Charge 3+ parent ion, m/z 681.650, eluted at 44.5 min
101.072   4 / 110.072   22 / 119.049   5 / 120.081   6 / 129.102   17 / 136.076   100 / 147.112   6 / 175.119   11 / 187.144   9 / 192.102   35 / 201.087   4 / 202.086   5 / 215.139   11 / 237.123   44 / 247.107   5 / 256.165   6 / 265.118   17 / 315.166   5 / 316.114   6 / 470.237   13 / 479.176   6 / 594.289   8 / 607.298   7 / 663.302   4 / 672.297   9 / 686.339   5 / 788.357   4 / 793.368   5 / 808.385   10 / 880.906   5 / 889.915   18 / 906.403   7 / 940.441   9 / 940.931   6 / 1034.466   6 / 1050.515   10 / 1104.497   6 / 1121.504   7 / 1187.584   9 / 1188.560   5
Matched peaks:
y1	147.112
y4	470.237
y5	607.298
y6	793.368
y9	1050.515
y10	1187.584
y10 2+	594.289
y14 2+	808.385
y15 2+	889.915
y16 2+	940.441
b2	265.118
y1-H2O	129.102
y3-H2O	315.166
y15-H2O 2+	880.906
b2-H2O	247.107
a2	237.123
internal-EA	201.087
internal-DEA	316.114
internal-YDEA	479.176
imm(H)	110.072
imm(Y)	136.076
Candidate: YTYDEAIHSVAWHHEGK, confident, 99%
Modifications: none
Molecular formula: C93H127N25O28
Explained intensity: 68%
Bonds covered: 9 of 16
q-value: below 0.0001
Protein match: Syntaxin-binding protein 5 (STXBP5, Q5T5C0)
Protein positions: 234-250
Precursor neutral mass: 2041.928 Da

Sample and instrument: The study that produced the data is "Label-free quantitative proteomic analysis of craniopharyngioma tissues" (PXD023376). Species sampled: Homo sapiens. Sample details: material: tumor tissue; clinical group: adamantinomatous craniopharyngioma. The proteins were cleaved with trypsin. MS instrument: Q Exactive Plus | fragmentation: HCD.